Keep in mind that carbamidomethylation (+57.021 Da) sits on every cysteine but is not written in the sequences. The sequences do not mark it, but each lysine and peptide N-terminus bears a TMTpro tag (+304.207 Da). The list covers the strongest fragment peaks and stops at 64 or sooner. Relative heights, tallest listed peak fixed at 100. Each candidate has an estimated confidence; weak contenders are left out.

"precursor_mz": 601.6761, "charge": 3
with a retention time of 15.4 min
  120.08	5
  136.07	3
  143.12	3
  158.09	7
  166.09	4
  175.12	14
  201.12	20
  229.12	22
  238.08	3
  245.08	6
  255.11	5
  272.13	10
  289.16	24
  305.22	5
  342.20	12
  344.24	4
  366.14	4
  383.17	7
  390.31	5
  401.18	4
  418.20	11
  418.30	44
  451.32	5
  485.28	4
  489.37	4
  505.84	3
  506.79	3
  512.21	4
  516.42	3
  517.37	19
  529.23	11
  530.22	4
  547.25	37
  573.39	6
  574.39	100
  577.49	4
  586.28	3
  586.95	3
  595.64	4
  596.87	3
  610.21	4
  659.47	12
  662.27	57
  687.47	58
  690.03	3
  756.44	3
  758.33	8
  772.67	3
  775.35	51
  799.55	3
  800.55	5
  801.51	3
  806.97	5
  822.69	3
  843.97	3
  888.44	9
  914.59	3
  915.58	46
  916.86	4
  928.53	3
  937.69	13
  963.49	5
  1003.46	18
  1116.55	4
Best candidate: LVGILDILDEENR (near certain, 99%)
Formula: C73[13C]7H136N18[15N]2O26; Matched intensity: 81%; Protein: Unconventional myosin-VI (MYO6, Q9UM54); Order not fixed by the main ion series: none
Assigned peaks: y1-17 = 158.09; y1 = 175.12; int(LD-28) = 201.12; int(LD) = 229.12; int(DE) = 245.08; y2-17 = 272.13; y2 = 289.16; whole tag = 305.22; int(ILD) = 342.20; y3-17 = 401.18; y3 = 418.20; b1 = 418.30; a2 = 489.37; b2 = 517.37; y4-18 = 529.23; y4-17 = 530.22; y4 = 547.25; b3 = 574.39; a4 = 659.47; y5 = 662.27; b4 = 687.47; y6-17 = 758.33; y6 = 775.35; b5 = 800.55; y7 = 888.44; b6 = 915.58; y8 = 1003.46; y9 = 1116.55

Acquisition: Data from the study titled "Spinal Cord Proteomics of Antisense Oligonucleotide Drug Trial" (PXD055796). The sample originates from Homo sapiens. The sample: run type: fraction series; material: spinal cord tissue; extract: high-pH reversed-phase peptide fraction; fraction: 87. The peptides result from digestion with trypsin. Acquisition details: instrument Orbitrap Astral, fragmentation HCD.